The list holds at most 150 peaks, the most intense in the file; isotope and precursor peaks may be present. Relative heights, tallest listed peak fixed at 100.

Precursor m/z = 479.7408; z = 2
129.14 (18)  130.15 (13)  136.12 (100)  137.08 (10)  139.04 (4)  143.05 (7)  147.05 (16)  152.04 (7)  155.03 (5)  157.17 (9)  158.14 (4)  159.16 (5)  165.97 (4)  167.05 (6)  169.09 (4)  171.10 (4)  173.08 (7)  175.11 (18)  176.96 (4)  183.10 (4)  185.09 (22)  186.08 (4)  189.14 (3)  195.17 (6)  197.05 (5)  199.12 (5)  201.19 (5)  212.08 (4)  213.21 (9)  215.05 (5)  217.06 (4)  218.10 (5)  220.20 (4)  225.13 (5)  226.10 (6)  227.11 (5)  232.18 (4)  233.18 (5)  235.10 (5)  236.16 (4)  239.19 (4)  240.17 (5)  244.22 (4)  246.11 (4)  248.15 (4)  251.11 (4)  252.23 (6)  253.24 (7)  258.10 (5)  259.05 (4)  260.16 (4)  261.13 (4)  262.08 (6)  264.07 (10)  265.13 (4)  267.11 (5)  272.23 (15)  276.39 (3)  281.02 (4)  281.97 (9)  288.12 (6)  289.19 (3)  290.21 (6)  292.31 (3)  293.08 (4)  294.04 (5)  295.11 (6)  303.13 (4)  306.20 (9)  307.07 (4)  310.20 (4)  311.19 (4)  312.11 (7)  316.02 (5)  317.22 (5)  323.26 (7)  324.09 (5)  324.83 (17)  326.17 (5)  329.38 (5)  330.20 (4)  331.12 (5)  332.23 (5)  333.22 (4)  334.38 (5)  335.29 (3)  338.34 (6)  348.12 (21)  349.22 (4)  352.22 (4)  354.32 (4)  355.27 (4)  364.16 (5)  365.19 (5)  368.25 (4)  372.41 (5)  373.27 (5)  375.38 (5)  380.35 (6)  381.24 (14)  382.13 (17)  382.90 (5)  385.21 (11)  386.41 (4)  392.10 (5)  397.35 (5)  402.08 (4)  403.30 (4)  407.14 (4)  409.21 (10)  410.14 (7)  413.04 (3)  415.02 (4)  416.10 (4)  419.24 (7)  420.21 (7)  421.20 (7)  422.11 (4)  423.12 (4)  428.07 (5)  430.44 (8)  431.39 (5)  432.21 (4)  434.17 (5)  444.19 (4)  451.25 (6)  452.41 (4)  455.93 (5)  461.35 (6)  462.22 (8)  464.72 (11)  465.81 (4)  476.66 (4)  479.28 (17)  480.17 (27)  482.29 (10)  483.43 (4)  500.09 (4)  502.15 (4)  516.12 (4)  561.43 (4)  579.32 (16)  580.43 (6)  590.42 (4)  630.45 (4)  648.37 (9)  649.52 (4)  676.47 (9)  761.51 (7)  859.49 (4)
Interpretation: VLS(ph)PPHTK
Estimated probability: 0.99
Mods: phosphorylation on S3
Formula: C40H68N11O14P
Theoretical neutral mass: 957.4685 Da
Precursor error: -1.5 ppm
Intensity explained: 17%
Backbone bonds with an ion: 7 of 7
Source protein: Ubiquitin-associated protein 1 (Ubap1, Q8BH48)
Residues: 144-151
Marked peaks:
| m/z | ion |
|---|---|
| 129.14 | y1-H2O+ |
| 147.05 | y1+ |
| 185.09 | a2+ |
| 195.17 | b2-H2O+ |
| 213.21 | b2+ |
| 248.15 | y2+ |
| 324.83 | y6-H3PO4++ |
| 381.24 | y7-H3PO4++ |
| 385.21 | y3+ |
| 430.44 | y7++ |
| 482.29 | y4+ |
| 483.43 | y4+ M+1 |
| 579.32 | y5+ |
| 580.43 | y5+ M+1 |
| 648.37 | y6-H3PO4+ |
| 649.52 | y6-H3PO4+ M+1 |
| 761.51 | y7-H3PO4+ |

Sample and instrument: The sample was prepared from Mus musculus. The mass spectrometer used for acquisition was Orbitrap Fusion Lumos. Fragment tolerance: 0.5 m/z.